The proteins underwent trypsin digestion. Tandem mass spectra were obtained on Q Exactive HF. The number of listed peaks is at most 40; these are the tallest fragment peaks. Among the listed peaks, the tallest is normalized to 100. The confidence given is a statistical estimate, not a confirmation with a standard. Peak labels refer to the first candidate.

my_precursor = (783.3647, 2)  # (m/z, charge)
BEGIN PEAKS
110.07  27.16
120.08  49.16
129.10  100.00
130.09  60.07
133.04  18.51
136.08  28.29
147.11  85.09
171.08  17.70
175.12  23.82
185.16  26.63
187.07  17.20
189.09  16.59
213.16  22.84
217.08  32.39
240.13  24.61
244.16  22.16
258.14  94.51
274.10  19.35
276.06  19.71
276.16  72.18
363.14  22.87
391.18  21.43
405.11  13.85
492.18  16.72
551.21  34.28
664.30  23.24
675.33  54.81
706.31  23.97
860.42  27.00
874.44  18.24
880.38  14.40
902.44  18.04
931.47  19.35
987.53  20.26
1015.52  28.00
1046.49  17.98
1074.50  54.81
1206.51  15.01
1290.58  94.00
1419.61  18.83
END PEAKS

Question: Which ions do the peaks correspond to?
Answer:
147.11  y1
276.16  y2
391.18  y3
551.21  y4
664.30  y5
860.42  y7
675.33  y11 2+
217.08  b2
274.10  b3
706.31  b6
902.44  b8
1015.52  b9
1290.58  b11
1419.61  b12
129.10  y1-H2O
130.09  y1-NH3
258.14  y2-H2O
189.09  a2
874.44  a8
987.53  a9
185.16  int. VL-CO
213.16  int. VL
276.06  int. C(cam)D
405.11  int. C(cam)DE
120.08  F immonium
133.04  C(cam) immonium

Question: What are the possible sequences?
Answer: TDGFERPVLC(cam)DEK
Confidence: confident

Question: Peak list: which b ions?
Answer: b2, b3, b6, b8, b9, b11 and b12.

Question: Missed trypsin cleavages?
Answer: Zero.

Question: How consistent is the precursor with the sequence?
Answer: -2.8 ppm, based on a calculated m/z of 783.3669.